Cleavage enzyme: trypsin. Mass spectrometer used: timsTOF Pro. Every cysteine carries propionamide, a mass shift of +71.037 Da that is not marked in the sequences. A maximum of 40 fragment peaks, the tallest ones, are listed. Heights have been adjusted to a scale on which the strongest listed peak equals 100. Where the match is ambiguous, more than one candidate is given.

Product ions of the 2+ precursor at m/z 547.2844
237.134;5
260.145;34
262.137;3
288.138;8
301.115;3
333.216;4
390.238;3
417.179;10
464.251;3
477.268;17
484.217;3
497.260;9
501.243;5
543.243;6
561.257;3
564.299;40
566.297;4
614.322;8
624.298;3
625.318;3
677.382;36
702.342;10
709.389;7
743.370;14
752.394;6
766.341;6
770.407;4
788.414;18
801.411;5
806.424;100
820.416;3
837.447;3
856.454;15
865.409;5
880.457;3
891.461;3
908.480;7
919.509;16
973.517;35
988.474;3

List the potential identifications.
CIELSSGSVK - 99%

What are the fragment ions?
a2 (260.15) | b2 (288.14) | y3 (333.22) | y4 (390.24) | b3 (417.18) | y5 (477.27) | y6 (564.30) | y7 (677.38) | y8-H2O (788.41) | y8 (806.42) | y9 (919.51)
Likely also present: VHIEIGPDGR/2 at m/z 546.80, with b2 (237.13) | y5 (501.24) | y6 (614.32) | y7 (743.37) | y8 (856.45)